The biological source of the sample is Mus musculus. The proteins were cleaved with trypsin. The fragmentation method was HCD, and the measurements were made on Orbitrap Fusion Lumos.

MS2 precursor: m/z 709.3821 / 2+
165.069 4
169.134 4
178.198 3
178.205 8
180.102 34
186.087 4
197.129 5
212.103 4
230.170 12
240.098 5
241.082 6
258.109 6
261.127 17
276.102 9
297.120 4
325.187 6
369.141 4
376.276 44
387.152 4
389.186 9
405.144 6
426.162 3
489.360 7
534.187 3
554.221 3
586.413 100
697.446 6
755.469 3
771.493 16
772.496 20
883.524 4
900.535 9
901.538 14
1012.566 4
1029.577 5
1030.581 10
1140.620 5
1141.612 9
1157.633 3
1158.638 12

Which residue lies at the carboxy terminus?
Lysine (K).

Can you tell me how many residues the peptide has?
Residue count: 10.

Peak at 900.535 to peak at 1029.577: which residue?
With a residue mass of 129.043, glutamate (E) matches the gap of 129.042.

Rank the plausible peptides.
#1 IM(ox)QEEGQPLK(tmt) | secure, 99%

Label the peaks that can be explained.
internal GQ 186.087, b2-CH4SO 197.129, tag ion 230.170, internal QE-H2O 240.098, internal QE 258.109, b2 261.127, internal M(ox)Q 276.102, b3-CH4SO 325.187, internal QEE-H2O 369.141, y1 376.276, internal QEE 387.152, b3 389.186, internal M(ox)QE 405.144, y2 489.360, internal M(ox)QEE 534.187, y3 586.413, y4-NH3 697.446, y5 771.493, y6 900.535, y7 1029.577, y8-NH3 1140.620, y8 1157.633

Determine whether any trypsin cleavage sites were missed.
Zero.

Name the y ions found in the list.
y1, y2, y3, y5, y6, y7 and y8.

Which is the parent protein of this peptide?
PAT complex subunit CCDC47 (Ccdc47, Q9D024), residues 342 to 351.

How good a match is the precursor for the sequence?
That is an error of +0.8 ppm, since the calculated m/z is 709.3816.